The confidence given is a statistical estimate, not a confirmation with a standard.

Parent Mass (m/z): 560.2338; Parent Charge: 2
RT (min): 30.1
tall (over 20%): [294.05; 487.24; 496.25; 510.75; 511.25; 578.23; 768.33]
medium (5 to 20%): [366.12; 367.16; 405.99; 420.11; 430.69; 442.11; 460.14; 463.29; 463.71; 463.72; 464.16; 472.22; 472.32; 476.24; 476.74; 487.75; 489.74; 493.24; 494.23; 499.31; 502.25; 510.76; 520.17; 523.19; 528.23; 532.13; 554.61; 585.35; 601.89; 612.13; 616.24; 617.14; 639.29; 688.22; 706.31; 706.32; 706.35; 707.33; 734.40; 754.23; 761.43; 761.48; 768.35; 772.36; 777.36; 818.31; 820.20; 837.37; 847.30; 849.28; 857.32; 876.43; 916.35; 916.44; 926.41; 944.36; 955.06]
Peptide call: Y[Phospho]GIKPEWM[Oxidation], favoured; or Y[Phospho]GIKPEW[Oxidation]M, outside chance
These differ only in where the modification sits.
Measured neutral mass: 1118.453 Da
Fragment annotation (top candidate): y4 at 578.23, y5 +K at 706.32, y7 +GI at 876.43, b5 at 639.29, b6 +E at 768.33, parent-H3PO4++ at 511.25, parent-CH4SO++ at 528.23

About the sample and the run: The sample was taken from Homo sapiens. Experimental condition: strain: HEK293T; material: cell lysate; extract: TiO2 phosphopeptide enrichment. Proteolytic enzyme: trypsin.